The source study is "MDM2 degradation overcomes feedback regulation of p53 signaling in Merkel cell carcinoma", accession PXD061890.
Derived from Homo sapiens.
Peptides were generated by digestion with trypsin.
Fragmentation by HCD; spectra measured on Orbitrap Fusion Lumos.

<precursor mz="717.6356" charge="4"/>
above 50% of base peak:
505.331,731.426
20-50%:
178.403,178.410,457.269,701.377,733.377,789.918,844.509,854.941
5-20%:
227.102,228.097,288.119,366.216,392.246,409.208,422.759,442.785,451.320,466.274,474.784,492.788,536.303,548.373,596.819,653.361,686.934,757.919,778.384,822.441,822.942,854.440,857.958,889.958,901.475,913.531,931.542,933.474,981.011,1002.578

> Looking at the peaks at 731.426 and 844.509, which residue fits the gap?
Observed difference: 113.083. Matching residue: leucine or isoleucine (L/I). Residue mass: 113.084.

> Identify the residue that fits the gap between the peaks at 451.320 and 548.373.
The gap is 97.053, which matches proline (P), residue mass 97.053.

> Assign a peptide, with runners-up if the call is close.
{"(tmtpro)-SLPELSASAELC(cam)IEDRPM(ox)PK(tmtpro)": 0.99}

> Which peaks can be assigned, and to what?
internal PE at 227.102; internal SAE at 288.119; b1 at 392.246; y5-CH4SO^2+ at 442.785; y1 at 451.320; y5-NH3^2+ at 466.274; y5^2+ at 474.784; b2 at 505.331; y2 at 548.373; y7^2+ at 596.819; y8^2+ at 653.361; y9-CH4SO^2+ at 701.377; b4 at 731.426; y9^2+ at 733.377; y10-CH4SO^2+ at 757.919; y10^2+ at 789.918; y11-CH4SO^2+ at 822.441; y11-CH4SO^2+ isotope at 822.942; b5 at 844.509; y11^2+ at 854.440; y11^2+ isotope at 854.941; y12-CH4SO^2+ at 857.958; y12^2+ at 889.958; y13-CH4SO^2+ at 901.475; b6-H2O at 913.531; b6 at 931.542; y13^2+ at 933.474; b7 at 1002.578

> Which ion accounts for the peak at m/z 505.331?
m/z 505.331 is labelled b2, which refers to the first 2 residues (SL), charge 1+.

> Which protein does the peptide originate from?
Mitotic checkpoint serine/threonine-protein kinase BUB1 beta (BUB1B, O60566), residues 733 to 752.

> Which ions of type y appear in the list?
y1, y2, y5, y7, y8, y9, y10, y11, y12 and y13.